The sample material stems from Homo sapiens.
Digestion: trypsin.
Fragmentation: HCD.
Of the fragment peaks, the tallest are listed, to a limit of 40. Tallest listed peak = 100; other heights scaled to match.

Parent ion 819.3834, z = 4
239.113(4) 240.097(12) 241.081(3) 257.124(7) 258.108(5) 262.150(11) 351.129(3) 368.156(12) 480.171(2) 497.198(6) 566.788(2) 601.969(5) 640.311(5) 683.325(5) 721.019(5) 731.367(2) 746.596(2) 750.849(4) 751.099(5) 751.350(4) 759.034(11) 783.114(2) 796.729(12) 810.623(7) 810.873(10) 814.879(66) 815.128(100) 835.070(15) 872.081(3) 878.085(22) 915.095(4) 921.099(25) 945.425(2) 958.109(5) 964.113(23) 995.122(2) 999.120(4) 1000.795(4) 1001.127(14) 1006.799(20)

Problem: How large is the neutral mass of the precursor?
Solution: 3273.504 Da, from (m/z − 1.00728) × 4.

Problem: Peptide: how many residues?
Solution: 29 amino acid residues.

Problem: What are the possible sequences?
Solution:
1. QQQEEEDLNLEDRGEETVLGGGTREAESR - confident, 99%

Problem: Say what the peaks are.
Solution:
- b2-18, 239.113
- b2-17, 240.097
- b2, 257.124
- int. QE, 258.108
- y2, 262.150
- b3-17, 368.156
- b4-17, 497.198
- y11(2+), 566.788
- y17(3+), 601.969
- y18(3+), 640.311
- y19(3+), 683.325
- y20(3+), 721.019
- y14(2+), 731.367
- y21(3+), 759.034
- y22(3+), 796.729
- precursor-18(4+), 814.879
- precursor-17(4+), 815.128
- y23(3+), 835.070
- y24(3+), 878.085
- y25(3+), 921.099
- y26(3+), 964.113
- y27(3+), 1006.799